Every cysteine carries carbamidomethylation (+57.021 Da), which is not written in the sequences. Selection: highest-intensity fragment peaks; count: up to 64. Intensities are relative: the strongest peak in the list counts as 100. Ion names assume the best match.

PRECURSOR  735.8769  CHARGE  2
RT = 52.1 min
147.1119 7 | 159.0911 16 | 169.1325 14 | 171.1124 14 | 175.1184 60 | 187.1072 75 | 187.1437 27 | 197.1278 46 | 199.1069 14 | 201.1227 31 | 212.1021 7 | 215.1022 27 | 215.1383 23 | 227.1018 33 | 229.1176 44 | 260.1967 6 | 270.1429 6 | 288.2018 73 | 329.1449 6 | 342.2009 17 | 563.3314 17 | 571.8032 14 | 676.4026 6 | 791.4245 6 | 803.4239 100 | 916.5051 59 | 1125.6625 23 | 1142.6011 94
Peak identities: y_1 (175.1184), y_2 (288.2018), y_7 (803.4239), y_8 (916.5051), y_10 (1142.6011), y_10++ (571.8032), b_2 (215.1022), b_3 (329.1449), a_2 (187.1072), internal-IG (171.1124), internal-TI-CO (187.1437), internal-TI-H2O (197.1278), internal-PE-CO (199.1069), internal-DL-CO (201.1227), internal-NP (212.1021), internal-TI (215.1383), internal-PE (227.1018), internal-DL (229.1176)
Rank 1: DVNPEIGTIEDLR (almost certain, 99%)
Formula: C62H103N17O24
Monoisotopic mass: 1469.7362 Da
Explained intensity: 86%
Bonds covered: 6 of 12
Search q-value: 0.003
Measured neutral mass: 1469.739 Da
Stretches of unproven order: D1-V2, P4-E5, G7-D11

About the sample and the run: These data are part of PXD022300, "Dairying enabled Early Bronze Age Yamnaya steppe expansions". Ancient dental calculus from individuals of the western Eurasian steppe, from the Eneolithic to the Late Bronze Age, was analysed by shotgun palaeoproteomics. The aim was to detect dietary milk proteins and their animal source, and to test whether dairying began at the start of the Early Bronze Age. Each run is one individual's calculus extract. Calculus decalcified in EDTA; proteins digested with trypsin by filter-aided sample preparation or SP3; C18 StageTip cleanup; nanoLC-MS/MS on a C18 HSS T3 column, data-dependent HCD on a Q Exactive HF or a Q Exactive. Protease used: trypsin. The data come from Q Exactive HF.